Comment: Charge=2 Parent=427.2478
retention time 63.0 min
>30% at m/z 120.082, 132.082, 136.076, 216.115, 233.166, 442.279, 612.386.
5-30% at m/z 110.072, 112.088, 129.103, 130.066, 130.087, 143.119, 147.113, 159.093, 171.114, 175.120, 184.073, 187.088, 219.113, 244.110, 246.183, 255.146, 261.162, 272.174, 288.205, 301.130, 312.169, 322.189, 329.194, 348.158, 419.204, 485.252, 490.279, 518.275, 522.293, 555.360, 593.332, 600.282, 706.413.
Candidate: FLAFEVK
Estimated confidence: 90%
Chemical formula: C43H64N8O10
Monoisotopic mass: 852.4745 Da
Bonds covered: 5 of 6
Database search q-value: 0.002
Source protein: RWD domain-containing protein 3 (RWDD3, Q9Y3V2)
Residues: 231-237
Ion assignments: 120.082 imm(F); 129.103 y1-H2O; 130.087 y1-NH3; 147.113 y1; 233.166 a2; 246.183 y2; 261.162 b2; 348.158 int AFE; 522.293 y4; 593.332 y5; 706.413 y6

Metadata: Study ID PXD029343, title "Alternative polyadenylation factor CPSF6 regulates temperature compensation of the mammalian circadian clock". Biological source: Homo sapiens. Sample details: strain: U-2 OS; material: cells. The protease used was trypsin. The instrument in this experiment was Q Exactive HF; ions were fragmented by HCD.